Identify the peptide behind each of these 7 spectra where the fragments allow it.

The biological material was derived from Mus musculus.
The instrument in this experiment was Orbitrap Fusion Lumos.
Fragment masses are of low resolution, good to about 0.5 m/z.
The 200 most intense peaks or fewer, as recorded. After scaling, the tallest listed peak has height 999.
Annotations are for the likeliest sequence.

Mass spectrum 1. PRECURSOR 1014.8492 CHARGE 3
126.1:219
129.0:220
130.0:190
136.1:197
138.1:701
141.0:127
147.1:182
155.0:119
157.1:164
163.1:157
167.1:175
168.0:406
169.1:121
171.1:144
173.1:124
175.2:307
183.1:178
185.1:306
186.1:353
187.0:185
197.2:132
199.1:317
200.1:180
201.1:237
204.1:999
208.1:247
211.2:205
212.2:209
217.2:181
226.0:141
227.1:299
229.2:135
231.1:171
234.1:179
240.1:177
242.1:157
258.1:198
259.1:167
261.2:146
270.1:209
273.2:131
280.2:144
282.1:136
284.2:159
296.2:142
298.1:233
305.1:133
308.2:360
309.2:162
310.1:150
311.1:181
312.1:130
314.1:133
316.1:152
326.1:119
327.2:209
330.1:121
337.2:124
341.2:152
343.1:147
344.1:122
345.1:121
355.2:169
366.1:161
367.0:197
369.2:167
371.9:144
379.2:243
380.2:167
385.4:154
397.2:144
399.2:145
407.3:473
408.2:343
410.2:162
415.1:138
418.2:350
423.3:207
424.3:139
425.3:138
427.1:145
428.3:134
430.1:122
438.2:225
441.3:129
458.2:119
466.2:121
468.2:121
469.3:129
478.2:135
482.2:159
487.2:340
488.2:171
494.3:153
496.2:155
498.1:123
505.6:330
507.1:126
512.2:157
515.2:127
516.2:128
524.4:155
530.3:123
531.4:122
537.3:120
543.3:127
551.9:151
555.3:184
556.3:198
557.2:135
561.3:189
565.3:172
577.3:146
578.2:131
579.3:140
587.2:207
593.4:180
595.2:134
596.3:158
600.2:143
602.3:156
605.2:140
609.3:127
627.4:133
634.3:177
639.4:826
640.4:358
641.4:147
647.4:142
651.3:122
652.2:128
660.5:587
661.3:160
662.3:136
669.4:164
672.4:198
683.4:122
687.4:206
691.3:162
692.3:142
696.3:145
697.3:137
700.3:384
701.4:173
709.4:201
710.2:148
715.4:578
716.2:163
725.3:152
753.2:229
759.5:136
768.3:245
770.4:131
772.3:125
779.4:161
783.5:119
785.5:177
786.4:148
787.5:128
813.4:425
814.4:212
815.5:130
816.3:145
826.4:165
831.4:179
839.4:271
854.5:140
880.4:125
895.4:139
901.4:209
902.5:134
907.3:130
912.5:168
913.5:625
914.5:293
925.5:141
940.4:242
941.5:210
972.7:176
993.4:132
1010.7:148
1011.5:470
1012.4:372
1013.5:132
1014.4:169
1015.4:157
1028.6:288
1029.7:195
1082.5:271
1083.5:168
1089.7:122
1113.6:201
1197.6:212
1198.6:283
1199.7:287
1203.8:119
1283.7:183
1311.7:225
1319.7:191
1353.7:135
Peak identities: no ion series assigned
Ranking: no reliable match

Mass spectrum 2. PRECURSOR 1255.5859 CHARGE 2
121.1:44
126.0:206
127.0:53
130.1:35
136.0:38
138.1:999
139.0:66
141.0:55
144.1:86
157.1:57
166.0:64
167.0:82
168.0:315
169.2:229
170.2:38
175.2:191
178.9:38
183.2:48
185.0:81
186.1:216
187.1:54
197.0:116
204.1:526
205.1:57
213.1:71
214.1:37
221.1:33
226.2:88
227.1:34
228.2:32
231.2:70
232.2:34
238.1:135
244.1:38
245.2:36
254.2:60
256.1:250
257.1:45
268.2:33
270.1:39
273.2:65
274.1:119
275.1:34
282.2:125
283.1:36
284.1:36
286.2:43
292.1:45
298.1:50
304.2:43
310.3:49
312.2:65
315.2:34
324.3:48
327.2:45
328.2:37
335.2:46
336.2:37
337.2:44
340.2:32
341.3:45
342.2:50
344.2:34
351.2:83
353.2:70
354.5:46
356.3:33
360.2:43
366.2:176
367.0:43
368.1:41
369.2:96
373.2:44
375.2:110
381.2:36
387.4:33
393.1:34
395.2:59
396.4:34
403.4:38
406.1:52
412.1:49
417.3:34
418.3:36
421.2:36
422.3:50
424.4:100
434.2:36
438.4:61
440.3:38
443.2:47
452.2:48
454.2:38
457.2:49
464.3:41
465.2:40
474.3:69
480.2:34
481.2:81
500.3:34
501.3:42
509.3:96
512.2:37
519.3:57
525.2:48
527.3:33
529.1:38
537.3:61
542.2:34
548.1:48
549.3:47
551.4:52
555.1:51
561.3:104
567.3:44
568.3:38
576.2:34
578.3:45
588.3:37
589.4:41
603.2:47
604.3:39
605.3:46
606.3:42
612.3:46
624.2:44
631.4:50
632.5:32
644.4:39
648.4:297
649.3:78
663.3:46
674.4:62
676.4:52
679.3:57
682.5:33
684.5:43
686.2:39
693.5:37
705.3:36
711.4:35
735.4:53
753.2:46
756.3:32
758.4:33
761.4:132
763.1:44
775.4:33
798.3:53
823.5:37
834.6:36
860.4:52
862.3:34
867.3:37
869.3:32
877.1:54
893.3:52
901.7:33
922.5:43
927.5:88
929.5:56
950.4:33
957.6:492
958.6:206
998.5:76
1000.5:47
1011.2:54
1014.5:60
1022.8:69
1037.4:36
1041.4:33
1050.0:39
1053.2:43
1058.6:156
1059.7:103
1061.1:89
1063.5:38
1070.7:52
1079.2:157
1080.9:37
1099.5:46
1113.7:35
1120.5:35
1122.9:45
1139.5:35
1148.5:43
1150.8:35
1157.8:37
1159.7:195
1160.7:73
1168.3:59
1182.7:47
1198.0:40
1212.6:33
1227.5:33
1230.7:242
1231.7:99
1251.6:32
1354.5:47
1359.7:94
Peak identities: no ion series assigned
Ranking: no reliable match

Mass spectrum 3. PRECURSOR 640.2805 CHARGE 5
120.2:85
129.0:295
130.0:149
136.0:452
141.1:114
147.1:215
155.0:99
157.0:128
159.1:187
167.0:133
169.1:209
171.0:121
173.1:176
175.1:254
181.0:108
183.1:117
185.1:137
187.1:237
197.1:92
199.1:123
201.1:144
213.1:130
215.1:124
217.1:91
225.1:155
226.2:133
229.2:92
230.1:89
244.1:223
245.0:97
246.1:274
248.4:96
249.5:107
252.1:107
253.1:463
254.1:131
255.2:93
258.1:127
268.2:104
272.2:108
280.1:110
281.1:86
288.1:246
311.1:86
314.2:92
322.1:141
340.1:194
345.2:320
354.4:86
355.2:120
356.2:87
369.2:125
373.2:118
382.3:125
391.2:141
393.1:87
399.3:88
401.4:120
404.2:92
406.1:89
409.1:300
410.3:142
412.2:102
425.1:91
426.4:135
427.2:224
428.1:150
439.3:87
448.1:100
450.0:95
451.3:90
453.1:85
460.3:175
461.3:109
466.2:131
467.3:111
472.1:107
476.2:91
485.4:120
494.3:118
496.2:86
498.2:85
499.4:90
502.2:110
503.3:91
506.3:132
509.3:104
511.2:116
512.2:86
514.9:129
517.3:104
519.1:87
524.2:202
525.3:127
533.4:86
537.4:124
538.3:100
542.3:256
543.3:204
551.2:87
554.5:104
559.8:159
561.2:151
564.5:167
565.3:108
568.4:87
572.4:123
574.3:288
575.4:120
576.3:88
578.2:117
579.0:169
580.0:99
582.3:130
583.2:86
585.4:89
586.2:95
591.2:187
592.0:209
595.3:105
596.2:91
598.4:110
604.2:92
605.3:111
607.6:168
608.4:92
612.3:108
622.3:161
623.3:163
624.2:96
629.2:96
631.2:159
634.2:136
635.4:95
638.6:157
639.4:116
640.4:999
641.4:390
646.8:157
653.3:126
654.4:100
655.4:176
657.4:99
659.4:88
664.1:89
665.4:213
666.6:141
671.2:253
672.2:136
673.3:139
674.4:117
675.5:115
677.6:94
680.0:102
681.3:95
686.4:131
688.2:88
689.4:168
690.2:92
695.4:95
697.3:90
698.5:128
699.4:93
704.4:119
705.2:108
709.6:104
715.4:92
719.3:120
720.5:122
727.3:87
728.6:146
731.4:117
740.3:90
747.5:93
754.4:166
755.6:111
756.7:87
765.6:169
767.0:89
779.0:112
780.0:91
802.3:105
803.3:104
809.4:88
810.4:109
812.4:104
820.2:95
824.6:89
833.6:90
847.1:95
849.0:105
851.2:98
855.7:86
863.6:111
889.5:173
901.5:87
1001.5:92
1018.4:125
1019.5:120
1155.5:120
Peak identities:
175.1,y1 +R
246.1,y2 +A
345.2,y3 +V
460.3,y4 +D
574.3,y5 +N
689.4,y6 +D
802.3,y7 +L
889.5,y8 +S
1018.4,y9 +E
253.1,b2 +DH
340.1,b3 +S
427.2,b4 +S
524.2,b5 +P
671.2,b6 +F
322.1,b3-H2O
225.1,a2
409.1,b4-H2O or b11-H3PO4+++
136.0,Imm-Y
575.4,y5 iso1
672.2,b6 iso1
690.2,y6 iso1
Ranking:
1. DHSSPFYS[+79.9663]PSHNGLLADHHESLDNDVAR [fairly high]
2. DHSSPFYSPS[+79.9663]HNGLLADHHESLDNDVAR [very low]
The site of the modification is ambiguous.

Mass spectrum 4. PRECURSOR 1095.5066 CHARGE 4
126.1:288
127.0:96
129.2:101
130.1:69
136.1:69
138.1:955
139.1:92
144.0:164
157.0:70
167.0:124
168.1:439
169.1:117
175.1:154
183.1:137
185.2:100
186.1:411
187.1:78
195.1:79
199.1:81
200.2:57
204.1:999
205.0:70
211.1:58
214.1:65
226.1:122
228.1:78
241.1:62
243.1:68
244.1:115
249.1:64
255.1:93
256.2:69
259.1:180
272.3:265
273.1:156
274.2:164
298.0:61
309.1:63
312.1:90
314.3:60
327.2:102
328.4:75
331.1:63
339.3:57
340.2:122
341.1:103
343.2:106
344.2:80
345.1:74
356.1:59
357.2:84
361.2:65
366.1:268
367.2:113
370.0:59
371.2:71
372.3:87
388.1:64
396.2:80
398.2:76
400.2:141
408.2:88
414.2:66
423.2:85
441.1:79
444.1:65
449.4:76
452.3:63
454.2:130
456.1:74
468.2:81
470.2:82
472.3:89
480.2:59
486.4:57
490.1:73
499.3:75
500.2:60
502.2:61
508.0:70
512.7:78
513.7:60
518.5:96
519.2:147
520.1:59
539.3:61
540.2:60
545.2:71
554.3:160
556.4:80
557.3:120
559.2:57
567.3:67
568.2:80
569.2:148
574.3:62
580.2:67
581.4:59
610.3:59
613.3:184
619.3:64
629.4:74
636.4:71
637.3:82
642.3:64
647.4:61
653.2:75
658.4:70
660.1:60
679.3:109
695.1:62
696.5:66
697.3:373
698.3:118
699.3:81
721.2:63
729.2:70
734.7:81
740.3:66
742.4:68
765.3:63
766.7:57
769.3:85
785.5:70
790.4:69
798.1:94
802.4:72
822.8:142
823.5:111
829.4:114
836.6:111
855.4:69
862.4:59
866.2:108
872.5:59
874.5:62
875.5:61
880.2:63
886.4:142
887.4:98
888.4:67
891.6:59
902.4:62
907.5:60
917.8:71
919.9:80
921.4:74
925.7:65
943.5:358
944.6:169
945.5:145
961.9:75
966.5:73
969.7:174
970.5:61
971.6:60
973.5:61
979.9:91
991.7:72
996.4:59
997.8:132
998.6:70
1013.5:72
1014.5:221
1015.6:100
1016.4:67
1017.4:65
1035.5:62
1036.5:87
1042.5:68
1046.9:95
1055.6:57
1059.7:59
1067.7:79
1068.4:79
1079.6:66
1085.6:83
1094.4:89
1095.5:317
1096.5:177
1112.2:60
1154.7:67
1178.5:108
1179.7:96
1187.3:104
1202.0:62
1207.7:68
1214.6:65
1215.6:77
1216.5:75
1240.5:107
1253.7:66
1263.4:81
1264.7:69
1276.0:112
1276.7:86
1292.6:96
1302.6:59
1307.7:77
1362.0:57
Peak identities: no ion series assigned
Ranking: unidentified

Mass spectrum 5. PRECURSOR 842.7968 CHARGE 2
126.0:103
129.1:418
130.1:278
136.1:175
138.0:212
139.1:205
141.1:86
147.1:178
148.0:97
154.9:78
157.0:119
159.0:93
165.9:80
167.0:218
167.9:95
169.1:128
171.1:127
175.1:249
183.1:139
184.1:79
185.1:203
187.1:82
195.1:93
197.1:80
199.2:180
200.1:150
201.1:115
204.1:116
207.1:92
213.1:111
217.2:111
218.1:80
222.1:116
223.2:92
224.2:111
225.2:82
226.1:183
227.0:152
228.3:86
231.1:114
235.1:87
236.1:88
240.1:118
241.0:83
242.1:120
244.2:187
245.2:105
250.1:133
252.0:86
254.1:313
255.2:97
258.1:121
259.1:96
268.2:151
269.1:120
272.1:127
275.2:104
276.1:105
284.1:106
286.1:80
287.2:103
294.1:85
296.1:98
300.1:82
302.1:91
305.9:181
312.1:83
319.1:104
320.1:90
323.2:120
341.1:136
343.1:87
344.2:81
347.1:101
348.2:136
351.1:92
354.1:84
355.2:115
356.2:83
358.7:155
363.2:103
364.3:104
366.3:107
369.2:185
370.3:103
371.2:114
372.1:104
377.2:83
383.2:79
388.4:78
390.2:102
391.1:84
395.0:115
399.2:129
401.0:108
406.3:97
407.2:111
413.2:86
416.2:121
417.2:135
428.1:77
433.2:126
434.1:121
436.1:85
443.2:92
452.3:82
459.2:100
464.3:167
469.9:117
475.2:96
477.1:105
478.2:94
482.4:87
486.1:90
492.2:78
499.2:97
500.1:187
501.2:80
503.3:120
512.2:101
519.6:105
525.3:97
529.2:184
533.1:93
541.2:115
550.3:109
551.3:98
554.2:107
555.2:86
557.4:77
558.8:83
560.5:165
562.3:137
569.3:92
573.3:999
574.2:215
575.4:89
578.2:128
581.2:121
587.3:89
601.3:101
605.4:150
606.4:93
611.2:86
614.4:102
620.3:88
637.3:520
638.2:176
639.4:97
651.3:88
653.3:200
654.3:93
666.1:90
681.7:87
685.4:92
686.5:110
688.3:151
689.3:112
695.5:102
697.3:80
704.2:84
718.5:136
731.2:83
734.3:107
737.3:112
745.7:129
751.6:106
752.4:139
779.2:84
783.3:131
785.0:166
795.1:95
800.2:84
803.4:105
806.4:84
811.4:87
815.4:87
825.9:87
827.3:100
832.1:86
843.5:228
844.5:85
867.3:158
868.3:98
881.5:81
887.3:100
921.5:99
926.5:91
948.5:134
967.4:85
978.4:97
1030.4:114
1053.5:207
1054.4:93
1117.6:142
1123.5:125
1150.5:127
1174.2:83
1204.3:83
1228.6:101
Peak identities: no ion series assigned
Ranking: no peptide assigned

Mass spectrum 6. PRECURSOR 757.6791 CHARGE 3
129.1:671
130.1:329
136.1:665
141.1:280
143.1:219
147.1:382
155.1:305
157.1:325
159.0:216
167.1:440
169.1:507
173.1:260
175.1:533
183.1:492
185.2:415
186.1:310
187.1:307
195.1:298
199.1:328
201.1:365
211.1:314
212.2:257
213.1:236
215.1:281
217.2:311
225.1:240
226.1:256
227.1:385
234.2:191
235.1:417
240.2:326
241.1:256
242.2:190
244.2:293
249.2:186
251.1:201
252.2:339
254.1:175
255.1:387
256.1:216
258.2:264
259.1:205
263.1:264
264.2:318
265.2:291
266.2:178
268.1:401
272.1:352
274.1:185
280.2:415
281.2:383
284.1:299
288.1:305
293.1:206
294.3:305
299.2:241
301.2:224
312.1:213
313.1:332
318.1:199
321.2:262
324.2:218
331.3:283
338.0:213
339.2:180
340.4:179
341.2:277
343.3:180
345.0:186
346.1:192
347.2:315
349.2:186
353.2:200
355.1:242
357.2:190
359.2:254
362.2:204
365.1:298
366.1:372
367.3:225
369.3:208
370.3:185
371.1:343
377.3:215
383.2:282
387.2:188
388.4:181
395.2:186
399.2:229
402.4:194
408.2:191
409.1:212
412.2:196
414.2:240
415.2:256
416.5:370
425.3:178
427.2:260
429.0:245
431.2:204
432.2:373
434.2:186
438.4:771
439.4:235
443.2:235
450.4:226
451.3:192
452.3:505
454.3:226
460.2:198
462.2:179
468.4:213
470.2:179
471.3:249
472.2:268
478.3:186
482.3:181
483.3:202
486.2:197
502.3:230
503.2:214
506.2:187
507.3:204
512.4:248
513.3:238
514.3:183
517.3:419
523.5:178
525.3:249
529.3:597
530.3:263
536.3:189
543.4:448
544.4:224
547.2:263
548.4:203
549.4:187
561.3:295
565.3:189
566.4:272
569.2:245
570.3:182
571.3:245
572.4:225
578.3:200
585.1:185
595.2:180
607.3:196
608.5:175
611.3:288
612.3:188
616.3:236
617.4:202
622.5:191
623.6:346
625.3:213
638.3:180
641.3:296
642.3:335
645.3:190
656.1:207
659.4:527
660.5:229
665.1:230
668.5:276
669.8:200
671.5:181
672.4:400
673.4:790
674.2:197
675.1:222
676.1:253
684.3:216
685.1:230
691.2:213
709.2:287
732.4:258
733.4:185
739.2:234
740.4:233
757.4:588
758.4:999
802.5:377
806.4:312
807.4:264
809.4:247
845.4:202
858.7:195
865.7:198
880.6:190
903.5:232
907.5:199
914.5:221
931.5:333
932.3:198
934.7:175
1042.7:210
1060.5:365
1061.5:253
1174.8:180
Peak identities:
175.1,y1 +R
432.2,y4 +GLS
529.3,y5 +P
673.4,y7 +GS
802.5,y8 +E
931.5,y9 +E
1060.5,y10 +E
169.1,b2 +AP
313.1,b4 +SG
806.4,b9-H3PO4
141.1,a2
530.3,y5 iso1
674.2,y7 iso1
932.3,y9 iso1
1061.5,y10 iso1
Ranking:
1. APSGETPPS[+79.9663]PPLEEEGSPGLSR [low]
2. APSGET[+79.9663]PPSPPLEEEGSPGLSR [very low]
3. APS[+79.9663]GETPPSPPLEEEGSPGLSR [very low]
The site of the modification is ambiguous.

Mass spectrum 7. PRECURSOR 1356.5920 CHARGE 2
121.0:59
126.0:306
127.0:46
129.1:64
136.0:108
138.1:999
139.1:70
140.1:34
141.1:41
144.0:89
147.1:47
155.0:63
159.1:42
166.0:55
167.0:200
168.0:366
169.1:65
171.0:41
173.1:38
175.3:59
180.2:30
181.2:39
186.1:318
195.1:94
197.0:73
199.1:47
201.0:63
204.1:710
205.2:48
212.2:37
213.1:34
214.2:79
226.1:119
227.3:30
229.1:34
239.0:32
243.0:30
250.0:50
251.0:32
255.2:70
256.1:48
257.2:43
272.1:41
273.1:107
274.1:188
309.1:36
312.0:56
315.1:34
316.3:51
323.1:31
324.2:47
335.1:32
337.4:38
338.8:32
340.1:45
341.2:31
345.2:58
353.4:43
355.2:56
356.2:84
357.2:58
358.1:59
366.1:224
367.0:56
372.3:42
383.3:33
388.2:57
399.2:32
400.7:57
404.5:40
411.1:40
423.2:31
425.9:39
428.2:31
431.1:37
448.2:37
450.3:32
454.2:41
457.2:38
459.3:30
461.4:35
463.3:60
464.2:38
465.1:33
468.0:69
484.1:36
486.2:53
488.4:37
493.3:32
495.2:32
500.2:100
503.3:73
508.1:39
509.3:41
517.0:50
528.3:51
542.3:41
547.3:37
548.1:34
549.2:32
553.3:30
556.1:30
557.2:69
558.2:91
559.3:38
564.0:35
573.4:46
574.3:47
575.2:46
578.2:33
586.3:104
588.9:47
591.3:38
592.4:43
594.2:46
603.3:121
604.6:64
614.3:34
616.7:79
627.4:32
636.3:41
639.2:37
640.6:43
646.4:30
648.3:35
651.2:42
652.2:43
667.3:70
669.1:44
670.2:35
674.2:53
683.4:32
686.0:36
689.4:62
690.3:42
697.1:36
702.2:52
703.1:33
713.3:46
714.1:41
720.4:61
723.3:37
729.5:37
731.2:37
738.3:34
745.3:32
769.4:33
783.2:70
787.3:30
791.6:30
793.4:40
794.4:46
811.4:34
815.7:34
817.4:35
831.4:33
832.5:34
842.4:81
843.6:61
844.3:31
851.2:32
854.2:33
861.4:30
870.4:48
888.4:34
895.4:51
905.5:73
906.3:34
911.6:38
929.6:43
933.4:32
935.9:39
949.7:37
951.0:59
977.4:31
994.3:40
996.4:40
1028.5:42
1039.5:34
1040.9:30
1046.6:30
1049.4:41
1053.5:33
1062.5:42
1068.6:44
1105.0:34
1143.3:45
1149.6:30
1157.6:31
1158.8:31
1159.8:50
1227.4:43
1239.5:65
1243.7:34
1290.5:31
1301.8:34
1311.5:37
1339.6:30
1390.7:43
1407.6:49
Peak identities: no ion series assigned
Ranking: no reliable match